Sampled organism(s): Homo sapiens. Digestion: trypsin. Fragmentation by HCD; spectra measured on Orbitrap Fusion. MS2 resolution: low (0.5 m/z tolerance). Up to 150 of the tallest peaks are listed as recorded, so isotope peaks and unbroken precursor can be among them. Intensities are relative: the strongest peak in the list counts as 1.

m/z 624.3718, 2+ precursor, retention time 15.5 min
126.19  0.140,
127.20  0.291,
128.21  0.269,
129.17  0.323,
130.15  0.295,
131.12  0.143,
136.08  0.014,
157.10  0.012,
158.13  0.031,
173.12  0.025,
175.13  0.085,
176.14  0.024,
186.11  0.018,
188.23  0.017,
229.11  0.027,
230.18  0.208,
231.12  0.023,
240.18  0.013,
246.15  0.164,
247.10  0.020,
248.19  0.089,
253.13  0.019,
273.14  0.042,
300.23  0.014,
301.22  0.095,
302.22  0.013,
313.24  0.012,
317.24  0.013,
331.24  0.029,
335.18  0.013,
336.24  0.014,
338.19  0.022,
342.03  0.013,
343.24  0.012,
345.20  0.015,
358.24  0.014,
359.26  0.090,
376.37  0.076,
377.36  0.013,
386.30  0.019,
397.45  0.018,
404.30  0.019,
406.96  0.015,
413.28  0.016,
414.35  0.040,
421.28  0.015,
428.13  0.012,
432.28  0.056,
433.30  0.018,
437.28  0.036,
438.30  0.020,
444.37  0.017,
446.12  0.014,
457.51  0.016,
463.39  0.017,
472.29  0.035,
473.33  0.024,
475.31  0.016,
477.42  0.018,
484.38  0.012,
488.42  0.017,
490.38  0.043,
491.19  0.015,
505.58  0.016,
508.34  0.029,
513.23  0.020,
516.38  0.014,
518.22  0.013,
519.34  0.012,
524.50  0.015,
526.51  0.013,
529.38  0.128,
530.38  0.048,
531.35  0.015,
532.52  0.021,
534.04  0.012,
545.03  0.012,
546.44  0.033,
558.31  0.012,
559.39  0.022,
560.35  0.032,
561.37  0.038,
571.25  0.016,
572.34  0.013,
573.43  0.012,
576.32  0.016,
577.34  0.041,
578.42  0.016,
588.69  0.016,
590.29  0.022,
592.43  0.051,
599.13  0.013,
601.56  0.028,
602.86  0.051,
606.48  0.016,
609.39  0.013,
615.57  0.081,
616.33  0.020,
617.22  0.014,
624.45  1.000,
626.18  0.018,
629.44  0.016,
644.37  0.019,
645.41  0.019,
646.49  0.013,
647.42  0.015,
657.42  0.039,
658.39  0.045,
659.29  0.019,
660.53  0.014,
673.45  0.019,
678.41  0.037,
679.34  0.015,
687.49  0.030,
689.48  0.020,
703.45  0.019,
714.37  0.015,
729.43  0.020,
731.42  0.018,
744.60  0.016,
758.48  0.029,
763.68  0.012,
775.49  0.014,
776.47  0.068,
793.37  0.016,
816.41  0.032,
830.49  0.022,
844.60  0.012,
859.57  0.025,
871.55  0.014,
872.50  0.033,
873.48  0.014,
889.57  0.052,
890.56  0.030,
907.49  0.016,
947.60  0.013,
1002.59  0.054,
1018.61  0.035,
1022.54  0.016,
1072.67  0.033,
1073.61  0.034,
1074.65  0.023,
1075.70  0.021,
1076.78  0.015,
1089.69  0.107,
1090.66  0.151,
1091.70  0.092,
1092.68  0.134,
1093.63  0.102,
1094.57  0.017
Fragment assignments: 376.37 = y1, 490.38 = y2, 561.37 = y3, 689.48 = y4, 776.47 = y5, 889.57 = y6, 359.26 = b1, 472.29 = b2, 559.39 = b3, 687.49 = b4, 758.48 = b5, 872.50 = b6, 871.55 = y6-H2O, 331.24 = a1, 444.37 = a2, 615.57 = parent-H2O++, 377.36 = y1 iso1, 491.19 = y2 iso1, 873.48 = b6 iso1, 890.56 = y6 iso1
Candidate: [TMT6plex]-EISQANK[TMT6plex] [very likely, 90%]
Molecular formula: C48[13C]8H96N12[15N]2O17; Theoretical neutral mass: 1246.7287 Da; Matched intensity: 11%; Bond coverage: 6 of 6; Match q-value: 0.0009; From protein: Glycoprotein-N-acetylgalactosamine 3-beta-galactosyltransferase 1 (C1GALT1, Q9NS00); Position in protein: 346-352; Protein's organism: Homo sapiens; Order not fixed by the main ion series: none